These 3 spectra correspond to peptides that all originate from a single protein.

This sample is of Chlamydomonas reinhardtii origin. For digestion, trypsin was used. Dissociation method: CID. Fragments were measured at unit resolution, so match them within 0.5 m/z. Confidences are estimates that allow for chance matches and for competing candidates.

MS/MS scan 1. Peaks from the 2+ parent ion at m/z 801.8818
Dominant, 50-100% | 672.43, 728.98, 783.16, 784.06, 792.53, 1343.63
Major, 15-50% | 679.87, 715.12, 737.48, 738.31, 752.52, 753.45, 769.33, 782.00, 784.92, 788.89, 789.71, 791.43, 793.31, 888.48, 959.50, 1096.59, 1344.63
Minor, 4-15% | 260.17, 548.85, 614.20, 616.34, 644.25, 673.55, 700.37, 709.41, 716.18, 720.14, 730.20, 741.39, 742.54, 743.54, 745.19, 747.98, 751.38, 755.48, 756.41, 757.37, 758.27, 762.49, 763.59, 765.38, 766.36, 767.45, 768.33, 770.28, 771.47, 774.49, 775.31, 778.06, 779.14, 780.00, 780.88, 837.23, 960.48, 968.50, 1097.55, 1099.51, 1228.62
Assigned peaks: 260.17 is y2+, 774.49 is y6+, 888.48 is y7+, 959.50 is y8+, 1096.59 is y9+, 548.85 is y9++, 614.20 is y10++, 679.87 is y11++, 644.25 is b5+, 1099.51 is b9+, 1228.62 is b10+, 1343.63 is b11+, 672.43 is b11++, 728.98 is b12++, 756.41 is y6-H2O+, 757.37 is y6-NH3+, 616.34 is a5+, 792.53 is p-H2O++, 758.27 is y6-NH3+ isotope, 775.31 is y6+ isotope, 960.48 is y8+ isotope, 1097.55 is y9+ isotope, 1344.63 is b11+ isotope
Top hit: LMMMHANNREDIK (confidence 99%)

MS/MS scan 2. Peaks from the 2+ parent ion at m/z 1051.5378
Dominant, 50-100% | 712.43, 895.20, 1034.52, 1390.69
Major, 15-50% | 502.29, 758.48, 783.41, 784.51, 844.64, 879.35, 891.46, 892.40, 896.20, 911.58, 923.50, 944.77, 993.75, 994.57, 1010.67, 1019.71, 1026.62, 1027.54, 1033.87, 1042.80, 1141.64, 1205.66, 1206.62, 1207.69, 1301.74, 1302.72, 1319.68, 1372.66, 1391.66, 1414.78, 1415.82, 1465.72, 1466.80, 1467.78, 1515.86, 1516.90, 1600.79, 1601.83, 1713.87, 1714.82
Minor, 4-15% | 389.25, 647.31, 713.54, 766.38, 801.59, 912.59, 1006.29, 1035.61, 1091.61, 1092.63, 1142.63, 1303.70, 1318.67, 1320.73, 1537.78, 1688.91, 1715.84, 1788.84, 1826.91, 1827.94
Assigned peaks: 389.25 is y3+, 502.29 is y4+, 712.43 is y6+, 911.58 is y8+, 1026.62 is y9+, 1141.64 is y10+, 1301.74 is y11+, 1414.78 is y12+, 1515.86 is y13+, 758.48 is y13++, 844.64 is y15++, 1788.84 is y16+, 895.20 is y16++, 944.77 is y17++, 1319.68 is b12+, 1390.69 is b13+, 1600.79 is b15+, 1713.87 is b16+, 1826.91 is b17+, 1372.66 is b13-H2O+, 783.41 is y7+ or b8-H2O+, 1042.80 is p-H2O++, 713.54 is y6+ isotope, 912.59 is y8+ isotope, 1027.54 is y9+ isotope, 1142.63 is y10+ isotope, 1302.72 is y11+ isotope, 1320.73 is b12+ isotope, 1391.66 is b13+ isotope, 1415.82 is y12+ isotope, 1516.90 is y13+ isotope, 1601.83 is b15+ isotope, 1714.82 is b16+ isotope, 1827.94 is b17+ isotope
Top hit: DVVTGDTLC(cam)DDKAPIILEK (confidence 99%)

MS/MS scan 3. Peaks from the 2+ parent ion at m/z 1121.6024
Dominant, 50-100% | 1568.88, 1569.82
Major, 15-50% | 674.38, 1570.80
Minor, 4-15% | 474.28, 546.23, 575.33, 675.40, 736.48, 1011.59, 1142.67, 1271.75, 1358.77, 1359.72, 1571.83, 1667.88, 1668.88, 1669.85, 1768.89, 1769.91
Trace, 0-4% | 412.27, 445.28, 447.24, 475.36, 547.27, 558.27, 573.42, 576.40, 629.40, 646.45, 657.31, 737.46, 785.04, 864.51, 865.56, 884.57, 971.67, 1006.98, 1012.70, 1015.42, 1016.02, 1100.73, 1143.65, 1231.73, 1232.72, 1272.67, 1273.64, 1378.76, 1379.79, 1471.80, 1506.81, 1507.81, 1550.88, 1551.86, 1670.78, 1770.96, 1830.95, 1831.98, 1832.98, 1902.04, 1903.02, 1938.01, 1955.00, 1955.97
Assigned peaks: 474.28 is y4+, 573.42 is y5+, 736.48 is y6+, 864.51 is y7+, 1011.59 is y8+, 1142.67 is y9+, 1271.75 is y10+, 1358.77 is y11+, 1568.88 is y13+, 1667.88 is y14+, 1830.95 is y15+, 1902.04 is y16+, 412.27 is b4+, 575.33 is b5+, 674.38 is b6+, 884.57 is b8+, 1378.76 is b12+, 1506.81 is b13+, 1669.85 is b14+, 1768.89 is b15+, 1955.00 is b17+, 558.27 is b5-NH3+, 657.31 is b6-NH3+, 1938.01 is b17-NH3+, 646.45 is a6+, 475.36 is y4+ isotope, 576.40 is b5+ isotope, 675.40 is b6+ isotope, 737.46 is y6+ isotope, 865.56 is y7+ isotope, 1012.70 is y8+ isotope, 1143.65 is y9+ isotope, 1272.67 is y10+ isotope, 1359.72 is y11+ isotope, 1379.79 is b12+ isotope, 1507.81 is b13+ isotope, 1569.82 is y13+ isotope, 1668.88 is y14+ isotope, 1670.78 is b14+ isotope, 1769.91 is b15+ isotope, 1831.98 is y15+ isotope, 1903.02 is y16+ isotope, 1955.97 is b17+ isotope
Top hit: LVQAYVPLSEMFQYVSVLR (confidence 99%)

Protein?
Elongation factor G, chloroplastic (CHLRE_02g076250v5, A0A2K3E076).

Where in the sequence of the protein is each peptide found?
LMMMHANNREDIK (434-446), DVVTGDTLCDDKAPIILEK (461-479), LVQAYVPLSEMFQYVSVLR (721-739).

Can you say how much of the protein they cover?
Together they cover 51 out of 776 residues (7%).